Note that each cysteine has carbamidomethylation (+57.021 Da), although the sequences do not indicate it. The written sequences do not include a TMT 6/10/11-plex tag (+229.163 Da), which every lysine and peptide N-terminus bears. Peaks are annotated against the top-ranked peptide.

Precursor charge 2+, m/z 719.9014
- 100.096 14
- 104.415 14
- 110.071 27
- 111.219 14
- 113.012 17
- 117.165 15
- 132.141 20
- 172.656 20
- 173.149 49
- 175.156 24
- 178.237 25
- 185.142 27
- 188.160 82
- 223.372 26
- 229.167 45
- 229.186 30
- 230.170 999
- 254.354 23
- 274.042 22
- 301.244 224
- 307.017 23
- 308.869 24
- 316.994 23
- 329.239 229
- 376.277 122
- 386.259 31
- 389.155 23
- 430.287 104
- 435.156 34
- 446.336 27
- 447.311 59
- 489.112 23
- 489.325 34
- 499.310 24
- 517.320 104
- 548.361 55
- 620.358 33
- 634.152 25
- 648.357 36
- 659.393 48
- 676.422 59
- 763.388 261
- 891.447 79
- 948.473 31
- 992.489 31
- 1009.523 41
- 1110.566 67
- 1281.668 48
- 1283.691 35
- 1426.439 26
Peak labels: {"y1": 376.277, "y2": 447.311, "y3": 548.361, "y4": 676.422, "y7": 1009.523, "y8": 1110.566, "b1": 329.239, "b2": 430.287, "b3": 517.320, "b4": 648.357, "b5": 763.388, "b6": 891.447, "b7": 992.489, "y4-NH3": 659.393, "b3-H2O": 499.310, "a1": 301.244, "a3": 489.325, "TSMD internal": 435.156, "whole tag": 230.170}
What it could be:
1. VTSMDQTAK: very strong
Elemental formula: C55[13C]8H109N13[15N]2O20S | Theoretical neutral mass: 1437.7903 Da | Backbone bonds with an ion: 8 of 8 | Protein: Isoform 2 of Transcriptional enhancer factor TEF-1 (TEAD1, P28347-2) | Position in protein: 96-104

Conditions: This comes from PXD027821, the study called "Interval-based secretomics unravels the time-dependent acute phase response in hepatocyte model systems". The sample originates from Homo sapiens. Experimental condition: material: secretome (cell culture supernatant). Enzyme: trypsin. Instrument: Q Exactive.